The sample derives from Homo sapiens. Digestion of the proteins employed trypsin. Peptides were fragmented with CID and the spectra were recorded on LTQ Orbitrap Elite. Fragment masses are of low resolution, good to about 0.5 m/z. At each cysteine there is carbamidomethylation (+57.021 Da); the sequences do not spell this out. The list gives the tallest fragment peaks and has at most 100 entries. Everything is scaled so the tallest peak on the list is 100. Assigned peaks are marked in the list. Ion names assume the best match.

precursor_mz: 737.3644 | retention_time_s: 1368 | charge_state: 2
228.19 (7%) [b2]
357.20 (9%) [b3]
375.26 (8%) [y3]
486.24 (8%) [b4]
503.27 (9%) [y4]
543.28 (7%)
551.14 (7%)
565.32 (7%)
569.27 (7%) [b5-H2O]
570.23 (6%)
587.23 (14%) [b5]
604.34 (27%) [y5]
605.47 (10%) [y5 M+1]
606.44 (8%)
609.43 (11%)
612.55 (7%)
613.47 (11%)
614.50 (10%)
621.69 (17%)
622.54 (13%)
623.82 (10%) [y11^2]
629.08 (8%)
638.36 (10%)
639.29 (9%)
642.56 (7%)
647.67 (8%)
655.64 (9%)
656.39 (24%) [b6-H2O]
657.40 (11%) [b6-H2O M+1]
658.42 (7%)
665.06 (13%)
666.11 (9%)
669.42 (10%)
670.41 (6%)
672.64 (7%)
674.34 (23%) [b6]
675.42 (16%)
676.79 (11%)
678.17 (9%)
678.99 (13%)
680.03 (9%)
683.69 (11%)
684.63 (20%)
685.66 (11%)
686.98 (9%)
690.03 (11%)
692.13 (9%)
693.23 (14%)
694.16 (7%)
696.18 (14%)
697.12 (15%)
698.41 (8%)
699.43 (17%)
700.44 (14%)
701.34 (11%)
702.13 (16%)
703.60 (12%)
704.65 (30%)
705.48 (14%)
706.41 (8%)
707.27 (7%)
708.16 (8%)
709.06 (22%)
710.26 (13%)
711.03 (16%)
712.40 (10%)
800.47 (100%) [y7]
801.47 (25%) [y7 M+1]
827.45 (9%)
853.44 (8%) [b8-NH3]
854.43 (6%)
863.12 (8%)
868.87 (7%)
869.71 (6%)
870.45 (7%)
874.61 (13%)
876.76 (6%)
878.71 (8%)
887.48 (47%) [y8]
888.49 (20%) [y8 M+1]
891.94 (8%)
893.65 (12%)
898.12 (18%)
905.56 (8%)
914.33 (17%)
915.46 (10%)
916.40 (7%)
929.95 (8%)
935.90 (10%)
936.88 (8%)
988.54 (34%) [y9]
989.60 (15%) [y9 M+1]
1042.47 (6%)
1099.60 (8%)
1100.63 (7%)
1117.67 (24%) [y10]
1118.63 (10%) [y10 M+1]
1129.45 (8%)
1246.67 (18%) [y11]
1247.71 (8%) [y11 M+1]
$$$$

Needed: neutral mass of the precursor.
Computed: 1472.714 Da. Method: (m/z − 1.00728) × 2.

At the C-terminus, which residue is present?
Arginine (R)

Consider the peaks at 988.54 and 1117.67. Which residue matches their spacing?
It works out to 129.13, which fits glutamate (E) (residue mass 129.04).

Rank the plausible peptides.
NLEETSPVTQAER [0.99]

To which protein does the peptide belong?
Zinc finger protein 202 (ZNF202, O95125), residues 461 to 473.